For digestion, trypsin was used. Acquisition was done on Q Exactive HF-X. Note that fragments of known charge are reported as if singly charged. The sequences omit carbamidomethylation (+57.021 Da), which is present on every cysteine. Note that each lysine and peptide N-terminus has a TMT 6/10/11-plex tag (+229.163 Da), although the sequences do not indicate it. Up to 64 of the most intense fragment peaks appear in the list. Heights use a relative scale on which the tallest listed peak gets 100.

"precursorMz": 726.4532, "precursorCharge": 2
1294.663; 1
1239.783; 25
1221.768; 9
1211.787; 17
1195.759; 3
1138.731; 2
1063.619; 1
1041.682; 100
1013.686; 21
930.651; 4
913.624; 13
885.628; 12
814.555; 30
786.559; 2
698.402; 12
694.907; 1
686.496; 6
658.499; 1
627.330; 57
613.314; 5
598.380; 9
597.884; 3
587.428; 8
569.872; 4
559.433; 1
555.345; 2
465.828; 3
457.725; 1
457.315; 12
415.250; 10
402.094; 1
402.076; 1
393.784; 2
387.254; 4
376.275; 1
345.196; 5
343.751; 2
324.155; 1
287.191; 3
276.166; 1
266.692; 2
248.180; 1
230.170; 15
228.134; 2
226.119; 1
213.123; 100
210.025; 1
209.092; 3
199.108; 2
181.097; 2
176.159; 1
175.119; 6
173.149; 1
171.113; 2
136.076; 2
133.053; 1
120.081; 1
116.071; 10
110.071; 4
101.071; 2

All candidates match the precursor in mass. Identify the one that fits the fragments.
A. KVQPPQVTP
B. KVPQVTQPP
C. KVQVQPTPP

C
b and y ions matched in the spectrum: 4 for A, 5 for B and 11 for C.

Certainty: 99%
Fragment ions:
101.071,imm Q
116.071,y1
171.113,int PT-CO
181.097,int PT-H2O
199.108,int PT
213.123,y2
226.119,int QP
228.134,int VQ
230.170,cleaved tag
457.315,b4++
559.433,a1
569.872,b6++
587.428,b1
658.499,a2
686.496,b2
786.559,a3
814.555,b3
885.628,a4
913.624,b4
1013.686,a5
1041.682,b5
1138.731,b6
1211.787,a7
1221.768,b7-H2O
1239.783,b7